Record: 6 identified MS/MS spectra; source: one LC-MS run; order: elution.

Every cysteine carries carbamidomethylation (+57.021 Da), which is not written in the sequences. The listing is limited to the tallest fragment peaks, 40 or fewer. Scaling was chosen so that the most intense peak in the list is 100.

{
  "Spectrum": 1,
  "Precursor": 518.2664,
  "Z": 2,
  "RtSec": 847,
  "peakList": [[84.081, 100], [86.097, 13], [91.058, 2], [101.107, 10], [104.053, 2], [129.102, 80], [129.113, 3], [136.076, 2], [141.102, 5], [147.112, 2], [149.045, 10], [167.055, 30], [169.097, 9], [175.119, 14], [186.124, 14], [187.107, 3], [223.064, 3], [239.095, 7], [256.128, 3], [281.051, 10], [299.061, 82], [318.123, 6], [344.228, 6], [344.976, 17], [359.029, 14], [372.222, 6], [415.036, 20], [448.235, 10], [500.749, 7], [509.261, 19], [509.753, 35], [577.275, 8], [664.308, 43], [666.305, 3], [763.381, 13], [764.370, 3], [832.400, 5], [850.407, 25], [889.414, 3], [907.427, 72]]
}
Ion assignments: 84.081: imm K-NH3, 86.097: imm L/I, 101.107: a1, 129.113: imm R, 169.097: b2-NH3, 175.119: y1, 186.124: b2, 187.107: internal-SV, 256.128: b3-NH3, 318.123: y2-NH3, 344.228: a4, 372.222: b4, 448.235: y3, 509.261: p-H2O 2+, 509.753: p-NH3 2+, 577.275: y4, 664.308: y5, 763.381: y6, 832.400: y7-H2O, 850.407: y7, 889.414: y8-H2O, 907.427: y8
Plausible peptides:
#1 KGSVSELCR (prob. 0.99)
PTMs: only the fixed ones
Neutral mass: 1034.518 Da

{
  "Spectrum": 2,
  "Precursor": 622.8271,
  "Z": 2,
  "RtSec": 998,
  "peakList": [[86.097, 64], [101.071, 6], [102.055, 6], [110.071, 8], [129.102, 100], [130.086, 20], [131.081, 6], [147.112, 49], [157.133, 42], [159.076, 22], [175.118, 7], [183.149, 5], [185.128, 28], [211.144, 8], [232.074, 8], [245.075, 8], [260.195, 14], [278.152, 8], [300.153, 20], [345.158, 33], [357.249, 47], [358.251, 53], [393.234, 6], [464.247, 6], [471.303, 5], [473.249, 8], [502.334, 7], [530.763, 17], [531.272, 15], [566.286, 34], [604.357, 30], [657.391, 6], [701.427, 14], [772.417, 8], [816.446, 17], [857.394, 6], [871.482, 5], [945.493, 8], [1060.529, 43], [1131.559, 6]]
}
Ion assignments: 86.097: imm L/I, 101.071: imm Q, 102.055: imm E, 129.102: y1-H2O, 130.086: y1-NH3, 147.112: y1, 157.133: a2, 185.128: b2, 245.075: internal-DE, 260.195: y2, 300.153: b3, 464.247: y8-H2O 2+, 473.249: y8 2+, 502.334: y4, 530.763: y9 2+, 566.286: y10 2+, 701.427: y6, 816.446: y7, 945.493: y8, 1060.529: y9, 1131.559: y10
Plausible peptides:
#1 LADEDAQNKIK (prob. 0.99)
PTMs: none
Neutral mass: 1243.640 Da

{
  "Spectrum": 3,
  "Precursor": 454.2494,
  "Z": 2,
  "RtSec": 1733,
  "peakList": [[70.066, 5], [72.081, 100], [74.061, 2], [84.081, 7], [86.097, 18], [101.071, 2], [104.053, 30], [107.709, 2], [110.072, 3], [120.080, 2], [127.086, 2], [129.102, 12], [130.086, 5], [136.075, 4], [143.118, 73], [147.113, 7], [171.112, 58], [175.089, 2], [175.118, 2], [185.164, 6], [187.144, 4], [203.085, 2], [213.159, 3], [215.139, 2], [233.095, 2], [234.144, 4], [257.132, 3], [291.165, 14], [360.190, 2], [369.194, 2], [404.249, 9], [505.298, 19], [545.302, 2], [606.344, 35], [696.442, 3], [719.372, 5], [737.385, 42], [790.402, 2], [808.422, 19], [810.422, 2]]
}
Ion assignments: 72.081: imm V, 74.061: imm T, 84.081: imm K-NH3, 86.097: imm L/I, 104.053: imm M, 129.102: y1-H2O, 130.086: y1-NH3, 143.118: a2, 147.113: y1, 171.112: b2, 175.089: internal-AM-CO, 187.144: internal-TL-CO, 203.085: internal-AM, 215.139: internal-TL, 233.095: internal-MT, 234.144: y2, 291.165: y3, 360.190: y7-H2O 2+, 369.194: y7 2+, 404.249: y4, 505.298: y5, 606.344: y6, 719.372: y7-H2O, 737.385: y7, 808.422: y8
Plausible peptides:
#1 VAMTTLGSK (prob. 0.99)
PTMs: none
Neutral mass: 906.484 Da

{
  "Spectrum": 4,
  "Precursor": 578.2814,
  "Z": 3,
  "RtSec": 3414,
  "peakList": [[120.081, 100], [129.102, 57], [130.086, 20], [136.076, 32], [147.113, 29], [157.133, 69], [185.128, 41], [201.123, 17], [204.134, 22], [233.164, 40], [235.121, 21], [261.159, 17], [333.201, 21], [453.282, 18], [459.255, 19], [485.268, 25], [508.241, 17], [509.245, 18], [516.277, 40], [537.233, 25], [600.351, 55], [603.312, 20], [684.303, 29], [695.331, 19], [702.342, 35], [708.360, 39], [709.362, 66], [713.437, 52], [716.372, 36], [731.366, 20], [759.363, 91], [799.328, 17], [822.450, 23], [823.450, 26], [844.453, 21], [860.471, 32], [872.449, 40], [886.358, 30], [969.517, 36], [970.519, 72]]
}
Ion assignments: 120.081: imm F, 129.102: y1-H2O, 130.086: y1-NH3, 147.113: y1, 537.233: y4, 684.303: y5, 695.331: y12 2+, 716.372: b7-H2O, 799.328: y6, 886.358: y7
Plausible peptides:
#1 ETLPHVGISDFCETK (prob. 0.90)
PTMs: only the fixed ones
Neutral mass: 1731.822 Da
Probable second peptide in the scan: KGGPIFLM[Oxidation]IGGEGPASGK, 3+, precursor 577.97. Ions: 204.134: y2, 453.282: b5, 459.255: y5, 516.277: y6, 600.351: b6, 702.342: y8, 713.437: b7, 759.363: y9, 860.471: b8, 872.449: y10

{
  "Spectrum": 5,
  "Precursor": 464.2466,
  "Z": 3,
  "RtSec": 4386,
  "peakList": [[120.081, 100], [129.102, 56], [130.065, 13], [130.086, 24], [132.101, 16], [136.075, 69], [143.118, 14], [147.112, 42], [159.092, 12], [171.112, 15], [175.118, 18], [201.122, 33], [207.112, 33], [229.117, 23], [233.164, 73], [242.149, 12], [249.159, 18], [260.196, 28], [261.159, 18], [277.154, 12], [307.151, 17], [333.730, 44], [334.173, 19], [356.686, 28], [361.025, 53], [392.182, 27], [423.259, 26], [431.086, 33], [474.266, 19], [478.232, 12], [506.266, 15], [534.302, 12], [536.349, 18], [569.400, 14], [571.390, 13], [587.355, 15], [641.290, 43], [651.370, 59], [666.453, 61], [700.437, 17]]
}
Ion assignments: 120.081: imm F, 129.102: y1-H2O, 130.086: y1-NH3, 136.075: imm Y, 147.112: y1, 207.112: a2, 260.196: y2, 392.182: internal-DLY, 423.259: y3, 478.232: b4, 641.290: b5, 651.370: y5
Plausible peptides:
#1 SFKDYVDLYIK (prob. 0.99)
PTMs: none
Neutral mass: 1389.718 Da

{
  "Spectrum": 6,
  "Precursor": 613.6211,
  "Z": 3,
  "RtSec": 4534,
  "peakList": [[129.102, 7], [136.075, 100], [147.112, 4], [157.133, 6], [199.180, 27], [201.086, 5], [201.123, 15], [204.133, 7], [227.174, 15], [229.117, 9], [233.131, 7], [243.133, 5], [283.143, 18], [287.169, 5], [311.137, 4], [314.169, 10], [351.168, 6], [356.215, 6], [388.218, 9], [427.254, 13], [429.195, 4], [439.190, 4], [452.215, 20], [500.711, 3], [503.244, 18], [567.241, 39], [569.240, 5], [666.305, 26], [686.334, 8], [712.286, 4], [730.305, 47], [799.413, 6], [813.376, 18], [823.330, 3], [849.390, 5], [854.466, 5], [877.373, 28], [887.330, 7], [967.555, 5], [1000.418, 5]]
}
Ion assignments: 129.102: y1-H2O, 136.075: imm Y, 147.112: y1, 199.180: a2, 201.086: internal-EA, 201.123: internal-ID-CO, 204.133: y2, 227.174: b2, 229.117: internal-ID, 243.133: internal-LE, 283.143: internal-YF-CO, 287.169: y3-CH4SO, 311.137: internal-YF, 314.169: internal-LEA, 351.168: y3, 356.215: b3, 388.218: y4-CH4SO, 427.254: b4, 429.195: internal-EAID, 439.190: y7 2+, 452.215: y4, 503.244: y5-CH4SO, 567.241: y5, 666.305: y6-CH4SO, 712.286: y6-H2O, 730.305: y6, 799.413: b8, 813.376: y7-CH4SO, 877.373: y7
Plausible peptides:
#1 ILEAIDSGYFYDTM[Oxidation]GK (prob. 0.99)
PTMs: oxidation on M14
Neutral mass: 1837.841 Da

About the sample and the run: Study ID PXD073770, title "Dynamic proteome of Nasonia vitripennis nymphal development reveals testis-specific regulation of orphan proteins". Sample organism: Nasonia vitripennis. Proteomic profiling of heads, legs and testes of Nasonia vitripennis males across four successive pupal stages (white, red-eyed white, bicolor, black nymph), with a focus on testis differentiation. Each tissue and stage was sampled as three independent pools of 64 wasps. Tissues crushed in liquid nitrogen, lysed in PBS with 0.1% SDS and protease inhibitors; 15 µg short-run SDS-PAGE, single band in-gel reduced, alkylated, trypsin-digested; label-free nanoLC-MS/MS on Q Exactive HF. Cleavage enzyme: trypsin. MS instrument: Q Exactive HF.